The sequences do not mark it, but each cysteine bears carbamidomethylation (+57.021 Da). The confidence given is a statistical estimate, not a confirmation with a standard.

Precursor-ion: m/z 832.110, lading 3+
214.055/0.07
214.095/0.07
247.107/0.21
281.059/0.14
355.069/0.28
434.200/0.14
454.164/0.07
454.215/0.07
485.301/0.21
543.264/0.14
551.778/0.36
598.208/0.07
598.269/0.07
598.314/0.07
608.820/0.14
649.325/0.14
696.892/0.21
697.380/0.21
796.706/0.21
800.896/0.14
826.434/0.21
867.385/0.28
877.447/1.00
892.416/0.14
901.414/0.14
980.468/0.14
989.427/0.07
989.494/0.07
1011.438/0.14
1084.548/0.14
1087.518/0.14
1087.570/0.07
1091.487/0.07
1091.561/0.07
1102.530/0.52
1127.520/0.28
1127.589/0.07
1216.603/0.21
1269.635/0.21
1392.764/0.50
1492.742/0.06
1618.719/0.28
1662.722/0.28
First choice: KKDIPQNPLMLNPQPEFIESR
Confidence in the match: 60%
Next best: something else (40%)
Measured neutral mass: 2493.308 Da
Ions assigned:
485.30 → b4
543.26 → y9-NH3 2+
551.78 → y9 2+
696.89 → b12 2+
826.43 → p-NH3 3+
877.45 → y7
1084.55 → y9-H2O
1216.60 → y10
1392.76 → b12

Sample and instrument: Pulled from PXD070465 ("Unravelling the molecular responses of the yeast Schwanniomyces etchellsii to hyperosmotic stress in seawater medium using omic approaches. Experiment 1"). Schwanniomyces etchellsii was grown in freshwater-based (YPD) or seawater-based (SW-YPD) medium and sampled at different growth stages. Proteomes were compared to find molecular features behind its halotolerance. Sample details: organism: Schwanniomyces etchellsii; strain: CECT 11406; material: yeast cells. Protease: trypsin. Instrument = TripleTOF 6600+.